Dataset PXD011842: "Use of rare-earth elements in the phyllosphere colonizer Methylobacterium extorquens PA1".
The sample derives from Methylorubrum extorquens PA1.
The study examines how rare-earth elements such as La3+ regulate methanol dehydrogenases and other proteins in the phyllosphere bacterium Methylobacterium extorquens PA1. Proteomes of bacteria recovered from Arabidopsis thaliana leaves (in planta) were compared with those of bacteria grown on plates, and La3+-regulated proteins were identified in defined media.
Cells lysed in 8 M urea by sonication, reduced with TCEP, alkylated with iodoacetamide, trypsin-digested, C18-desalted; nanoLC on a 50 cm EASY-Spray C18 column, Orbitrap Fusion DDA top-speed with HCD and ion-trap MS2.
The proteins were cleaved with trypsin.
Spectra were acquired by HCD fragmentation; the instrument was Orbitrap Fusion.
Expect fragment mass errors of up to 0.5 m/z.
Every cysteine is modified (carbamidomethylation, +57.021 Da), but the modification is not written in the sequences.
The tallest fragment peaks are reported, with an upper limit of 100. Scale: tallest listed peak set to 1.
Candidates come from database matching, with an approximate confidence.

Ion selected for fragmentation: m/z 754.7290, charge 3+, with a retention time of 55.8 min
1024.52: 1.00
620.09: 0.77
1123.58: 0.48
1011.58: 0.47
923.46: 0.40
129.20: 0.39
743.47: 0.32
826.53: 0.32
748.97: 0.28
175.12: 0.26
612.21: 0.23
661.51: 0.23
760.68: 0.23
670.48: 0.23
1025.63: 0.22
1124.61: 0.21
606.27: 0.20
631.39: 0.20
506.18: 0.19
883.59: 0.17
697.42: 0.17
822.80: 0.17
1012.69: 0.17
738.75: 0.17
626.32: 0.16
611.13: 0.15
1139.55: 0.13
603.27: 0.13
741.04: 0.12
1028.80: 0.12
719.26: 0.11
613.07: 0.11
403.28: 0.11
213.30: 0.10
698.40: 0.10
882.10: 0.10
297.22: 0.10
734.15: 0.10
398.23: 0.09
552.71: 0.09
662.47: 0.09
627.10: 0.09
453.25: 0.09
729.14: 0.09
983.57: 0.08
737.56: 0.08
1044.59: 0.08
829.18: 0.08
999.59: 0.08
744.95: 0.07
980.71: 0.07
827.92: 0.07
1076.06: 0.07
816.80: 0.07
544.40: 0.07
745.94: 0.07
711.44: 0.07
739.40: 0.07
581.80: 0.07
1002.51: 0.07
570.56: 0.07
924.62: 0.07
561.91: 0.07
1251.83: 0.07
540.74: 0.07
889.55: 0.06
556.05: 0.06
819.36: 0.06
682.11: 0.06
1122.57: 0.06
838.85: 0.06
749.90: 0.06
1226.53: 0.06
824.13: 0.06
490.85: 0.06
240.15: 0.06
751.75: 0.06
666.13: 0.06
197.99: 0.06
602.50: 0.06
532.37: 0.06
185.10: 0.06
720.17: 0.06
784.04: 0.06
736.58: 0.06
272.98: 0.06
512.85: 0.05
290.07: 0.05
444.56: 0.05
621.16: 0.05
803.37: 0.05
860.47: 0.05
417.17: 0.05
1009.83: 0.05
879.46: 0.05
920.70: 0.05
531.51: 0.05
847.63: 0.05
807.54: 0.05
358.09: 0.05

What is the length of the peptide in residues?
Its length is 20 residues.

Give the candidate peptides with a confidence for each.
AGLRDLAEGQKVTYEVEIDR
ID confidence: 0.99
Not ruled out: -

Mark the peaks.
{"y1": 175.12, "y3": 403.28, "y4": 532.37, "y5": 631.39, "y7": 923.46, "y8": 1024.52, "y9": 1123.58, "y10": 1251.83, "y12^2": 719.26, "b2": 129.20, "b4": 398.23, "b7": 697.42, "b8": 826.53, "b9": 883.59, "b10": 1011.58, "b10^2": 506.18, "b11": 1139.55, "b12^2": 620.09, "b13^2": 670.48, "b19^2": 1044.59, "b13-H2O^2": 661.51, "b6 or y10^2": 626.32, "precursor-H2O^3": 748.97, "b7 13C": 698.40, "y7 13C": 924.62, "b10 13C": 1012.69, "y8 13C": 1025.63, "y9 13C": 1124.61}

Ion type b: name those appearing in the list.
b2, b4, b7, b8, b9, b10, b11, b12, b13 and b19.